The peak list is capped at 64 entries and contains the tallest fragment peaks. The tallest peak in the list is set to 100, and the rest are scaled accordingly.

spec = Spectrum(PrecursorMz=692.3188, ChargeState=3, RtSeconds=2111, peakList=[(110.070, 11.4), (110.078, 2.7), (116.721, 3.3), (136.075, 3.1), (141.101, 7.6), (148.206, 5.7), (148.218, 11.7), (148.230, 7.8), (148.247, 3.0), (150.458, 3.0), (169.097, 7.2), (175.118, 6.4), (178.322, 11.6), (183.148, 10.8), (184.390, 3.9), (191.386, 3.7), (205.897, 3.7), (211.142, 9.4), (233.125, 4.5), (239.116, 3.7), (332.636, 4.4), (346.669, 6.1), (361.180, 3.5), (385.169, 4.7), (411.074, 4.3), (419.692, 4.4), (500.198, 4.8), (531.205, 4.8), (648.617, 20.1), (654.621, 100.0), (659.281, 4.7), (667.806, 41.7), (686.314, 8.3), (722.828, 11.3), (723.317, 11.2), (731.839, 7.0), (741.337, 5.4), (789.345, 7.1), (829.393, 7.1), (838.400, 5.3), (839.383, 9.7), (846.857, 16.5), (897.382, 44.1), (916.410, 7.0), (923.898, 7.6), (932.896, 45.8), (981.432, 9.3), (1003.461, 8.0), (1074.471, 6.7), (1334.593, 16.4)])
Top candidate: LPATDDQPYASSHPYAGER (very high, 99%)
Modified residues: none | Elemental formula: C90H131N25O32 | Monoisotopic mass: 2073.9392 Da | Error: -2.2 ppm | Backbone bonds with an ion: 15 of 18 | Species: Rhodotorula toruloides | Observed mass: 2073.935 Da | Order taken from the database: P14-A16, G17-E18
Ions assigned: 110.07 [H immonium] | 136.08 [Y immonium] | 141.10 [internal-PA-CO] | 169.10 [internal-PA] | 175.12 [y1] | 183.15 [a2] | 211.14 [b2] | 346.67 [y6 2+] | 361.18 [y3] | 385.17 [internal-PATD] | 500.20 [internal-PATDD] | 654.62 [y18 3+] | 659.28 [y12-NH3 2+] | 667.81 [y12 2+] | 686.31 [parent-H2O 3+] | 722.83 [y13-H2O 2+] | 723.32 [b7-H2O] | 731.84 [y13 2+] | 741.34 [b7] | 789.35 [y14 2+] | 829.39 [y7] | 838.40 [b8] | 846.86 [y15 2+] | 897.38 [y16 2+] | 916.41 [y8] | 923.90 [y17-H2O 2+] | 932.90 [y17 2+] | 981.43 [y18 2+] | 1003.46 [y9] | 1074.47 [y10] | 1334.59 [y12]

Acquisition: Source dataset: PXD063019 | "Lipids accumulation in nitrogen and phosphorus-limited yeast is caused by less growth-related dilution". Organisms in this study: Yarrowia lipolytica and Rhodotorula toruloides. Cleaved with trypsin. Fragmentation by HCD.